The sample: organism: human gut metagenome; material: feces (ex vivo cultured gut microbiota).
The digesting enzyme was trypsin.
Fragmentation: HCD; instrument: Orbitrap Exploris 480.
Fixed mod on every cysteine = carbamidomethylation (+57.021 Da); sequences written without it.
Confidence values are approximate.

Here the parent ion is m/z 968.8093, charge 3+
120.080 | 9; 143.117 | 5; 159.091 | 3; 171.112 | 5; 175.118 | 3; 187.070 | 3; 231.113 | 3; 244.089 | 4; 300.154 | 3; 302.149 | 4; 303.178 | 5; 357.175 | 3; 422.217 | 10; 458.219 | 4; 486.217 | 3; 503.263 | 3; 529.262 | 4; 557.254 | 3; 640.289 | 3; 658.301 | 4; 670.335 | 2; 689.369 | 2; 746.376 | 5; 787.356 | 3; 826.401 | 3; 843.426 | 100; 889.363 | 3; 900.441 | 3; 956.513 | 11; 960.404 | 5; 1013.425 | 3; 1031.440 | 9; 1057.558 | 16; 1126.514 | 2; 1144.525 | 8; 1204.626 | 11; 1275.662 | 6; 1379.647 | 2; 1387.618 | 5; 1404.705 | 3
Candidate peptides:
#1 GLTDAAECAAAIGEGLEAFTIPGSVAEQR: confident
Share of listed intensity explained: 88%
Cleavages seen: 18 of 28
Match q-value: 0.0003
Order not fixed by the main ion series: G1-L2, T3-A5, C8-A9, G13-G15, G23-E27
Assigned peaks:
120.080 | 9 imm(F); 143.117 | 5 a2; 159.091 | 3 unknown; 171.112 | 5 b2; 175.118 | 3 y1; 187.070 | 3 internal-DA; 231.113 | 3 unknown; 244.089 | 4 unknown; 300.154 | 3 internal-IGE; 302.149 | 4 unknown; 303.178 | 5 y2; 357.175 | 3 internal-IGEG; 422.217 | 10 y8^2; 458.219 | 4 b5; 486.217 | 3 unknown; 503.263 | 3 unknown; 529.262 | 4 b6; 557.254 | 3 unknown; 640.289 | 3 b7-H2O; 658.301 | 4 b7; 670.335 | 2 unknown; 689.369 | 2 unknown; 746.376 | 5 y7; 787.356 | 3 unknown; 826.401 | 3 y8-NH3; 843.426 | 100 y8; 889.363 | 3 b9; 900.441 | 3 unknown; 956.513 | 11 y9; 960.404 | 5 b10; 1013.425 | 3 b11-H2O; 1031.440 | 9 b11; 1057.558 | 16 y10; 1126.514 | 2 b12-H2O; 1144.525 | 8 b12; 1204.626 | 11 y11; 1275.662 | 6 y12; 1379.647 | 2 unknown; 1387.618 | 5 b15; 1404.705 | 3 y13